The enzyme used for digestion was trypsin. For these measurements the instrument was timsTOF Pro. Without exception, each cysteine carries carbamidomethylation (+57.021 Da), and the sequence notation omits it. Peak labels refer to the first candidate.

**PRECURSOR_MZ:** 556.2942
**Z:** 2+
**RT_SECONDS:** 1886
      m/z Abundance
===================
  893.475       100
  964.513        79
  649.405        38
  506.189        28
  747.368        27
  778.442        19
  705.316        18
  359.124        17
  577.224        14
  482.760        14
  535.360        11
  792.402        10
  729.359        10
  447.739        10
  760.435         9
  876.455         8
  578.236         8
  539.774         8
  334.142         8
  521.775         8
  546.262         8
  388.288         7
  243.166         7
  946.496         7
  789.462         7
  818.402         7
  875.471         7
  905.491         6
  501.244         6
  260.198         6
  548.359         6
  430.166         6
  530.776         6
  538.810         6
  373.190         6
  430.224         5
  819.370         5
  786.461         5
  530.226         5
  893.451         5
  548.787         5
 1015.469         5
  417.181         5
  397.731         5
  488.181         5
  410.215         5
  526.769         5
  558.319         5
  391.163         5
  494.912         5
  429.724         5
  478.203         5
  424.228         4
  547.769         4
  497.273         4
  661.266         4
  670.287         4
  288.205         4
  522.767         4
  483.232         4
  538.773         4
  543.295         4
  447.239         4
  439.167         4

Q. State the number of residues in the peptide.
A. The peptide is 9 residues long.

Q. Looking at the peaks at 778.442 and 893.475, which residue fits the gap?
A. For a gap of 115.033, the match is aspartate (D), with residue mass 115.027.

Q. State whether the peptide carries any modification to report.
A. None to report.

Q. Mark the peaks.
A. 260.198 -> y2 +LK, 388.288 -> y3 +K, 535.360 -> y4 +F, 649.405 -> y5 +N, 778.442 -> y6 +E, 893.475 -> y7 +D, 447.239 -> y7++, 964.513 -> y8 +A, 482.760 -> y8++, 334.142 -> b3 +FAD, 577.224 -> b5 +EN, 483.232 -> b8++ +FKL, 243.166 -> y2-NH3, 760.435 -> y6-H2O, 875.471 -> y7-H2O, 876.455 -> y7-NH3, 946.496 -> y8-H2O, 547.769 -> prec-NH3++, 391.163 -> internal ENF, 506.189 -> internal DENF

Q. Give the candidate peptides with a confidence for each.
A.
- FADENFKLK (confident, 99%)

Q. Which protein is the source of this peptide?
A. Peptidyl-prolyl cis-trans isomerase (EDS130_LOCUS35850, A0A815KVQ8, Adineta ricciae), residues 122 to 130; number of other genes with the same peptide: 5.

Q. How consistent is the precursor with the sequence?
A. By calculation the m/z is 556.2928, which means an error of +2.6 ppm.